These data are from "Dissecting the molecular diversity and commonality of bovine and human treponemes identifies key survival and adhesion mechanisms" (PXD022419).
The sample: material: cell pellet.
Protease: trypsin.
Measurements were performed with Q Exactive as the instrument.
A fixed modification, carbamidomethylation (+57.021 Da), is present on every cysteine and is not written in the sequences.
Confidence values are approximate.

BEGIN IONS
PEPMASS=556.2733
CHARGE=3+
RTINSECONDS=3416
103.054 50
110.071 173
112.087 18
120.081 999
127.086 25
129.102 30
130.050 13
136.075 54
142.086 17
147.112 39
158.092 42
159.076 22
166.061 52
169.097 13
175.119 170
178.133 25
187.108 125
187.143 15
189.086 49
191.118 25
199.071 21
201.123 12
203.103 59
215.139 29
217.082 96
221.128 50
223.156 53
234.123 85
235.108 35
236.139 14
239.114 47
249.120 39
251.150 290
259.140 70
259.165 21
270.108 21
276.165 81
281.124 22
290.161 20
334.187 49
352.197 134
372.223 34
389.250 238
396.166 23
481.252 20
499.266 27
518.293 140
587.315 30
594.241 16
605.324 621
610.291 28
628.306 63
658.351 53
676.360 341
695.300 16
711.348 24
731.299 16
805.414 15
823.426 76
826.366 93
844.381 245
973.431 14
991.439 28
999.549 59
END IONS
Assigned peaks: 175.119 [y1], 276.165 [y2], 389.250 [y3], 518.293 [y4], 605.324 [y5], 676.360 [y6], 823.426 [y7], 251.150 [b2], 352.197 [b3], 499.266 [b4], 628.306 [b5], 844.381 [b7], 158.092 [y1-NH3], 259.140 [y2-NH3], 372.223 [y3-NH3], 587.315 [y5-H2O], 658.351 [y6-H2O], 805.414 [y7-H2O], 334.187 [b3-H2O], 481.252 [b4-H2O], 610.291 [b5-H2O], 711.348 [b6-H2O], 826.366 [b7-H2O], 973.431 [b8-H2O], 223.156 [a2], 159.076 [int AS], 187.143 [int LT-CO], 189.086 [int TD-CO], 199.071 [int TD-H2O], 215.139 [int LT], 217.082 [int TD], 221.128 [int TF-CO], 239.114 [int HT], 249.120 [int TF], 110.071 [Imm-H], 112.087 [Imm-R-NH3], 120.081 [Imm-F]
Proposed sequence: LHTFETDFASELTR (99%)
Modifications: none | Molecular formula: C74H111N19O25 | Calculated monoisotopic mass: 1665.7999 Da | Precursor error: -1.1 ppm | Explained intensity: 83% | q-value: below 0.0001